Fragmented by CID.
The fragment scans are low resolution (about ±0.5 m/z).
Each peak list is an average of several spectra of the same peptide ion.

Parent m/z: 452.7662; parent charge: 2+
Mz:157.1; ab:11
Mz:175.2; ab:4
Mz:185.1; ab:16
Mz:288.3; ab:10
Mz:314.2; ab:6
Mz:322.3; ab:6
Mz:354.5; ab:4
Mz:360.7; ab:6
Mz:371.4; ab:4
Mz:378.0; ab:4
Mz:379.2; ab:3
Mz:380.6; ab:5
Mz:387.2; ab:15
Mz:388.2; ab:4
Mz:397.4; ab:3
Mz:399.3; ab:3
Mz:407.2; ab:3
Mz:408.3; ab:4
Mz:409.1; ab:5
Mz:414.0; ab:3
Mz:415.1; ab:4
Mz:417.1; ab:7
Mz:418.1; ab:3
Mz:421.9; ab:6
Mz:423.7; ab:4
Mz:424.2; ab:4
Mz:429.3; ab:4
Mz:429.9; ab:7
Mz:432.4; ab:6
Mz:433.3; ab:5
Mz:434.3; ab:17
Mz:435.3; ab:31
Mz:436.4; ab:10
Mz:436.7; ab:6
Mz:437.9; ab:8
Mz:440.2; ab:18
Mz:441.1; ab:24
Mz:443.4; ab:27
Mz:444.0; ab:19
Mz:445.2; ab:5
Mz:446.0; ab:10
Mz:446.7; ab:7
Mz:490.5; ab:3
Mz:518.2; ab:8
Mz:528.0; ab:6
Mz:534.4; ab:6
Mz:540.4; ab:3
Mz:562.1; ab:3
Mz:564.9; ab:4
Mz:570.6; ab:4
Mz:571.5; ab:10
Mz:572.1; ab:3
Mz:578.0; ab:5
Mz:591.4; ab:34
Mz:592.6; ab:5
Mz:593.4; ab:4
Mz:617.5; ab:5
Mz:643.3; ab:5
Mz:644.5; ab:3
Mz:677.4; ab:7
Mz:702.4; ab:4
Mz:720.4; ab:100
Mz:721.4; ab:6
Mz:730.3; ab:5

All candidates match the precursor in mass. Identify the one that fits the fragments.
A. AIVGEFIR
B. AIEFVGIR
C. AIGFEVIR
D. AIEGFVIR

Answer: D (AIEGFVIR). How many b and y ions does each candidate match? 9 for A, 11 for B, 10 for C and 14 for D.

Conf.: secure
Fragment assignments: 157.1 a2 or y1-H2O | 175.2 y1 | 185.1 b2 | 288.3 y2 | 314.2 b3 | 387.2 y3 | 388.2 y3 13C | 444.0 precursor-H2O 2+ | 518.2 b5 | 534.4 y4 | 591.4 y5 | 592.6 y5 13C | 720.4 y6 | 721.4 y6 13C | 730.3 b7